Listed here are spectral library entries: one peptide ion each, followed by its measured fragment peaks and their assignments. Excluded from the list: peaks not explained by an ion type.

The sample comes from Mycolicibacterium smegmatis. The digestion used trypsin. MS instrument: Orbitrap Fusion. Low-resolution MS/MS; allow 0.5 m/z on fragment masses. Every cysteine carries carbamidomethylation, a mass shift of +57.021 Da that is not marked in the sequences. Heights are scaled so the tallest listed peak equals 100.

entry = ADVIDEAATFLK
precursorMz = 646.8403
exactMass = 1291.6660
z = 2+
1) (120.24,20) "F immonium"
2) (129.15,23) "y1-18"
3) (147.15,20) "y1"
4) (159.10,20) "a2"
5) (187.11,47) "b2"
6) (260.23,26) "y2"
7) (286.16,60) "b3"
8) (407.21,33) "y3"
9) (508.34,26) "y4"
10) (579.32,15) "y5"
11) (650.36,27) "y6"
12) (651.38,15) "y6 iso1"
13) (779.42,35) "y7"
14) (894.50,100) "y8"
15) (895.45,25) "y8 iso1"
16) (1007.54,49) "y9"
17) (1008.51,11) "y9 iso1"
//
Match confidence: 0.99

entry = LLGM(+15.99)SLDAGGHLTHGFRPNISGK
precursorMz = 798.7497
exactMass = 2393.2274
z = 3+
1) (129.14,27) "y1-18"
2) (199.20,100) "a2"
3) (227.19,41) "b2"
4) (284.23,43) "b3"
5) (613.29,24) "b6-18"
6) (732.51,22) "y13^2"
7) (789.70,54) "y15^2"
8) (825.07,82) "y16^2"
9) (882.50,94) "y17^2"
10) (939.33,83) "y18^2 or b18^2"
11) (975.59,29) "y9"
12) (1052.84,97) "b20^2"
13) (1084.82,65) "y21^2"
14) (1112.66,25) "y10"
15) (1213.64,21) "y11"
//
Match confidence: 0.99

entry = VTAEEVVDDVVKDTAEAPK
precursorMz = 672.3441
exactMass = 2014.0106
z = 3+
1) (147.16,27) "y1"
2) (173.13,100) "a2"
3) (183.13,74) "b2-18"
4) (201.12,78) "b2"
5) (226.13,24) "y2-18"
6) (244.17,94) "y2"
7) (315.22,30) "y3"
8) (401.36,19) "b4"
9) (616.30,32) "y6"
10) (644.50,57) "y12^2"
11) (694.08,49) "y13^2"
12) (731.44,25) "y7"
13) (743.71,51) "y14^2"
14) (808.17,23) "y15^2"
15) (859.45,52) "y8"
16) (958.57,44) "y9 or y18^2"
17) (1287.75,21) "y12"
18) (1288.67,21) "y12 iso1"
19) (1386.70,19) "y13"
//
Match confidence: 0.99

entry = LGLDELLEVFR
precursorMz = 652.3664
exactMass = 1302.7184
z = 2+
1) (143.19,28) "a2"
2) (171.13,58) "b2"
3) (175.10,32) "y1"
4) (284.21,17) "b3"
5) (305.23,18) "y2-17"
6) (322.19,30) "y2"
7) (371.28,40) "a4"
8) (381.12,18) "b4-18"
9) (421.31,39) "y3"
10) (550.30,60) "y4"
11) (551.32,27) "y4 iso1"
12) (663.39,92) "y5"
13) (664.39,50) "y5 iso1"
14) (776.47,68) "y6"
15) (777.45,45) "y6 iso1"
16) (905.58,62) "y7"
17) (906.59,39) "y7 iso1"
18) (1020.56,100) "y8"
19) (1021.54,66) "y8 iso1"
20) (1133.62,13) "y9"
21) (1190.63,56) "y10"
22) (1191.63,40) "y10 iso1"
//
Match confidence: 0.99

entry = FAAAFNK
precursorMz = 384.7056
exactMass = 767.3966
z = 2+
1) (191.19,71) "a2"
2) (201.11,31) "b2-18"
3) (219.09,15) "b2"
4) (533.26,10) "y5-17"
5) (550.31,100) "y5"
6) (551.34,14) "y5 iso1"
7) (621.40,72) "y6"
//
Match confidence: 0.95

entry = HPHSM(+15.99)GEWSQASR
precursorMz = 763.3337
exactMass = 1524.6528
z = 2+
1) (175.18,10) "y1"
2) (207.12,6) "a2"
3) (235.14,100) "b2"
4) (354.19,55) "b3-18"
5) (637.29,10) "y11-18^2"
6) (646.39,22) "y11^2"
7) (676.51,15) "b12^2"
8) (694.76,11) "y12^2"
9) (734.41,10) "y6"
10) (754.36,37) "precursor-18^2"
11) (920.48,12) "y8"
12) (1154.59,16) "y10"
13) (1291.59,10) "y11"
//
Match confidence: 0.99